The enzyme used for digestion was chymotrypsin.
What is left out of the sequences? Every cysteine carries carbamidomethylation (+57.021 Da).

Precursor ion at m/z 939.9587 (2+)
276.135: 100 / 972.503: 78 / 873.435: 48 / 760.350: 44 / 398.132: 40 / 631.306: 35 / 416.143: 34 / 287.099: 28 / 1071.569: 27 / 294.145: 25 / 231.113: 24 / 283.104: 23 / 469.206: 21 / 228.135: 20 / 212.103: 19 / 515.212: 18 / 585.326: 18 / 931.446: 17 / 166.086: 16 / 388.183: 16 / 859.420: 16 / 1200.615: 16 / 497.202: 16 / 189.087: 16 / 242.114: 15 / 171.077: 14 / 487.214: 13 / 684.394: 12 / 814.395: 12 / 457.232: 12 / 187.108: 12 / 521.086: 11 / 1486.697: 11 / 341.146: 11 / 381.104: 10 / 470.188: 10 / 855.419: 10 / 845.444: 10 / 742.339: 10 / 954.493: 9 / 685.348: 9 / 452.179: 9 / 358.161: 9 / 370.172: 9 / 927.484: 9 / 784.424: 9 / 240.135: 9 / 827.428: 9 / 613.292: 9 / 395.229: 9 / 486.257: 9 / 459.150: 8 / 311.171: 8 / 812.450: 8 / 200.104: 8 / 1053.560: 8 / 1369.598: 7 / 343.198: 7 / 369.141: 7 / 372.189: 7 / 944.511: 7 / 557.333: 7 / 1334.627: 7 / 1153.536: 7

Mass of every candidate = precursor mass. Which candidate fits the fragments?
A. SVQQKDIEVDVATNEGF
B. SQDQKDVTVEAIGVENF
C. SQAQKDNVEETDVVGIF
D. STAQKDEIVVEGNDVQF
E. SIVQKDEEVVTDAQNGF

D; STAQKDEIVVEGNDVQF. Tally of matched b and y ions: 2 for A, 1 for B, 1 for C, 11 for D and 1 for E.

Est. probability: 0.99
Matched peaks: y1 = 166.086 | b2-H2O = 171.077 | b2 = 189.087 | b3-H2O = 242.114 | y2-H2O = 276.135 | int. GND = 287.099 | y2 = 294.145 | int. DEI = 358.161 | b4-H2O = 370.172 | int. QKD = 372.189 | b4 = 388.183 | int. EGND = 416.143 | int. DEIV = 457.232 | int. KDEI = 486.257 | b6-H2O = 613.292 | b6 = 631.306 | b7-H2O = 742.339 | b7 = 760.350 | b8-H2O = 855.419 | b8 = 873.435 | precursor-NH3^2+ = 931.446 | a9 = 944.511 | b9-H2O = 954.493 | b9 = 972.503 | b10-H2O = 1053.560 | b10 = 1071.569 | b11 = 1200.615 | b14 = 1486.697